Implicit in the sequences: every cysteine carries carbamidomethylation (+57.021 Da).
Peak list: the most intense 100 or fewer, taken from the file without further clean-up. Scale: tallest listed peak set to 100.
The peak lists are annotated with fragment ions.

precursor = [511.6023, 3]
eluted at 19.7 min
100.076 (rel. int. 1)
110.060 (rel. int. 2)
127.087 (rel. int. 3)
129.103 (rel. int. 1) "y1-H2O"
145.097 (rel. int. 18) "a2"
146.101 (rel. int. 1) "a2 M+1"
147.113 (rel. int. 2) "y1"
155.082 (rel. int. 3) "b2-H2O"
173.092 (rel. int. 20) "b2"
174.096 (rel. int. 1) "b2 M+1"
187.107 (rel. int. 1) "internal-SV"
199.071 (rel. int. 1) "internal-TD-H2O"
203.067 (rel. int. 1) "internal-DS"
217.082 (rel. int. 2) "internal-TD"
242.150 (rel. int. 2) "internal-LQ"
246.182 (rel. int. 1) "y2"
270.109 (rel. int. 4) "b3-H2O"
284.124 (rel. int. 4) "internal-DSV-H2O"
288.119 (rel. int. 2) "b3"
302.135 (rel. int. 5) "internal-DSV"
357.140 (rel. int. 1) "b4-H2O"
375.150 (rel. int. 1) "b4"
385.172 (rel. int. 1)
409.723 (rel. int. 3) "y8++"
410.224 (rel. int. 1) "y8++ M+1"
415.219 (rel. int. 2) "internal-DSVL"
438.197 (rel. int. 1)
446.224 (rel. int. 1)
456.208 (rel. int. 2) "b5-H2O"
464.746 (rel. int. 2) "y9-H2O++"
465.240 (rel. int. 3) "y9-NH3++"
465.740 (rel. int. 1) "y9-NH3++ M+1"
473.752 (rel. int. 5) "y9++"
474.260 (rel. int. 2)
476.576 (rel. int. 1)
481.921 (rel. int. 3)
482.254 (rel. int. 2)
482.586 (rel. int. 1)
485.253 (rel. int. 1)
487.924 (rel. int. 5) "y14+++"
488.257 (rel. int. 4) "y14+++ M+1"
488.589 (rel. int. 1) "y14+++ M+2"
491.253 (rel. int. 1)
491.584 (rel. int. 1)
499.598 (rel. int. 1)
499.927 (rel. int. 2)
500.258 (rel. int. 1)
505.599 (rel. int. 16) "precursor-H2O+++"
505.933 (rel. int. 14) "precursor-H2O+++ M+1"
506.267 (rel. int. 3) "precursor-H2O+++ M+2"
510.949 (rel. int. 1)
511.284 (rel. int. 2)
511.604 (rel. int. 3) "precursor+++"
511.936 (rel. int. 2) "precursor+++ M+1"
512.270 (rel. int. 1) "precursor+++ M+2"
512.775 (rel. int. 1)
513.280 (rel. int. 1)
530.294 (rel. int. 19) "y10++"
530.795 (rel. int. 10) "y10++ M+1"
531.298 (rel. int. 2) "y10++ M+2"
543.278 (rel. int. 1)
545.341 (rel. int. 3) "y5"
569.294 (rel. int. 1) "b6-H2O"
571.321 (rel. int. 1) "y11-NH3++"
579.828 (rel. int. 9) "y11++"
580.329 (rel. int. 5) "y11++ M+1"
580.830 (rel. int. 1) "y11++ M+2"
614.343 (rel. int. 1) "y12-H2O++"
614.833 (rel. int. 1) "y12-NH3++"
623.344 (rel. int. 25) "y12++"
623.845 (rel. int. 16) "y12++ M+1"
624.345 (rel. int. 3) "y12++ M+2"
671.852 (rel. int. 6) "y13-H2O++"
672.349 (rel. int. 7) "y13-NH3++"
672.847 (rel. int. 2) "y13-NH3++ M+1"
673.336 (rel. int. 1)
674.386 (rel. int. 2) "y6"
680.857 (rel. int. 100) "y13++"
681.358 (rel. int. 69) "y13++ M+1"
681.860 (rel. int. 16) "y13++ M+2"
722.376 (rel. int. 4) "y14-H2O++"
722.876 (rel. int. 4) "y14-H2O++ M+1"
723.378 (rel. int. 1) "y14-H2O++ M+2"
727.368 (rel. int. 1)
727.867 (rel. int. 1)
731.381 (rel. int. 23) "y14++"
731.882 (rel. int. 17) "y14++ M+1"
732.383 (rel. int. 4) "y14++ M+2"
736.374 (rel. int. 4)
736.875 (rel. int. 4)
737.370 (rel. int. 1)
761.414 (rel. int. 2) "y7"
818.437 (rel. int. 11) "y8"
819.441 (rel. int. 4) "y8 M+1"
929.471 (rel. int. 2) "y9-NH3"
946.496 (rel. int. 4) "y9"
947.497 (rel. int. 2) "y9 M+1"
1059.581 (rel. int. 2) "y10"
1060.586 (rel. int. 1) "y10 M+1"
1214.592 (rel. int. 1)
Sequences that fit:
1. ATDSVLQGSEGNKVK - secure
Mods: none | Monoisotopic mass: 1531.7842 Da | Matched intensity: 92% | Cleavages seen: 12 of 14 | Order not shown by the fragments: G11-K13

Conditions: Recorded for this sample: run type: standard. The experiment used HCD for fragmentation. No biological sample was used; the peptides were synthesised.